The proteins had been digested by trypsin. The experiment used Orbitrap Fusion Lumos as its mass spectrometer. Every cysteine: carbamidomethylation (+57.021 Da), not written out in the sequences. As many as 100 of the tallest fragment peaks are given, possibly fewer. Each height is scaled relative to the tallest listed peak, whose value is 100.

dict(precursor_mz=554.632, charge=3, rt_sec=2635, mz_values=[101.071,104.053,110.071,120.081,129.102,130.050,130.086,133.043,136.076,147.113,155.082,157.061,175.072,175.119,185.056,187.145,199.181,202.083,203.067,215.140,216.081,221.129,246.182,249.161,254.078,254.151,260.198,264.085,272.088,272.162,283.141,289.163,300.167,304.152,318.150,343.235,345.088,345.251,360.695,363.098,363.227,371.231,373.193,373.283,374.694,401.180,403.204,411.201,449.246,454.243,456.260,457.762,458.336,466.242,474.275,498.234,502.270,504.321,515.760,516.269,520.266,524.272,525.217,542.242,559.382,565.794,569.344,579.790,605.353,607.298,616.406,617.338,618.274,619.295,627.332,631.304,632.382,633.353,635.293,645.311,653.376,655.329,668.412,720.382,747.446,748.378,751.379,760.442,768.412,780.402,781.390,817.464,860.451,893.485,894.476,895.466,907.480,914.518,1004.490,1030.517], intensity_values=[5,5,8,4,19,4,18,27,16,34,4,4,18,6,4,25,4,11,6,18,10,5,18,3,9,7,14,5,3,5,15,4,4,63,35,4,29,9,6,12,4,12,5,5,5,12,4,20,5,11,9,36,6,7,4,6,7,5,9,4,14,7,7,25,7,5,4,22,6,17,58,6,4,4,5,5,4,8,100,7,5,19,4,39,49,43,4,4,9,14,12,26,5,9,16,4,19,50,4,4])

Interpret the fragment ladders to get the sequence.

The precursor m/z of 554.632 at charge 3+ translates to a neutral mass of 1660.874 Da.

Start at 19.018 (water plus a proton) and follow the y series from the C-terminus:
y1 147.113: +128.095 = K
y2 260.198: +113.085 = L/I
y3 373.283: +113.085 = L/I
y4 504.321: +131.038 = M
y5 632.382: +128.061 = Q
y6 760.442: +128.060 = Q
y7 817.464: +57.022 = G
y8 914.518: +97.054 = P
Beyond the last y ion, up to the whole peptide (MH+): 747.36 = unidentified residues

b series (read from the N-terminus; start 1.007, a proton):
b ion 401.180: +400.173 = unidentified residues
b ion 498.234: +97.054 = P
b ion 635.293: +137.059 = H
b ion 748.378: +113.085 = L/I
b ion 1030.517: +282.139 = unidentified residues

Combined: (400.173 Da)PHLPGQQMLLK. These steps give only the mass of each gap. Read L as L or I.

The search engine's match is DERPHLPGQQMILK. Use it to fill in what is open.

DER weighs 400.171, for the gap of 400.173.
Calculated mass 1660.872 Da; observed 1660.874 Da.

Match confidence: firm
Fragment matches: 101.071 [Q immonium] | 104.053 [M immonium] | 110.071 [H immonium] | 129.102 [y1-H2O] | 130.086 [y1-NH3] | 147.113 [y1] | 187.145 [y3^2] | 260.198 [y2] | 283.141 [int. PGQ] | 318.150 [b5^2] | 373.193 [int. QMI] | 373.283 [y3] | 374.694 [b6^2] | 401.180 [b3] | 411.201 [int. PGQQ] | 449.246 [y8-NH3^2] | 457.762 [y8^2] | 498.234 [b4] | 504.321 [y4] | 515.760 [b9^2] | 520.266 [int. ERPH] | 542.242 [int. PGQQM] | 579.790 [b10^2] | 607.298 [a5] | 632.382 [y5] | 635.293 [b5] | 645.311 [b11^2] | 655.329 [int. PGQQMI] | 720.382 [a6] | 748.378 [b6] | 760.442 [y6] | 817.464 [y7] | 914.518 [y8] | 1030.517 [b9]
Further peaks fit a co-eluting peptide: DSCMGTLVVK [z=2] - 203.067 [b2] | 246.182 [y2] | 345.251 [y3] | 363.098 [b3] | 458.336 [y4] | 559.382 [y5] | 616.406 [y6] | 747.446 [y7] | 907.480 [y8]